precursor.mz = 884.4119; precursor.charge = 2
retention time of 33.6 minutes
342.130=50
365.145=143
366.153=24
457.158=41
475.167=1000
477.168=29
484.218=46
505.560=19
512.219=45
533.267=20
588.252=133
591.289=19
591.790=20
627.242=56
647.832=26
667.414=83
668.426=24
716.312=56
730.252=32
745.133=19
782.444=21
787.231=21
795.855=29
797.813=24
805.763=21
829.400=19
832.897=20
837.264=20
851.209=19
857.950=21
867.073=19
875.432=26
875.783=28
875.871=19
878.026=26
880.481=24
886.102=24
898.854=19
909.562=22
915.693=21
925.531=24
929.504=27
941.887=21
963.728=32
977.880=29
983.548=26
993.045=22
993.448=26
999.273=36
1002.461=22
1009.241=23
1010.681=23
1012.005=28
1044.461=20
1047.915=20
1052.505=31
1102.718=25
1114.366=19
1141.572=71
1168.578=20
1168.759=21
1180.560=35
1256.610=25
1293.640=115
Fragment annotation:
475.167 → y4+
588.252 → y5+ +L
716.312 → y6+ +Q
829.400 → y7+ +I
1141.572 → y10+ +PSK
1256.610 → y11+ +D
365.145 → b3+ +SNY
512.219 → b4+ +F
627.242 → b5+ +D
1052.505 → b9+
1180.560 → b10+ +Q
1293.640 → b11+ +L
457.158 → y4-H2O+
484.218 → a4+
342.130 → PED internal
667.414 → PSKIQL internal
Potential peptides:
  SNYFDPSKIQLPEDD - very high, 99%
Modifications: none
Chemical formula: C78H114N18O29
Mass error: +5.3 ppm
Matched intensity: 64%
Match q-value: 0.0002
Species: Mus musculus
Measured neutral mass: 1766.809 Da
Stretches of unproven order: S1-Y3, P6-K8, P12-D15

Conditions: The sample was obtained from Mus musculus. Recorded for this sample: material: cerebellum; extract: endogenous peptide extract. The peptides were measured without protease digestion. The mass spectrometer was timsTOF HT.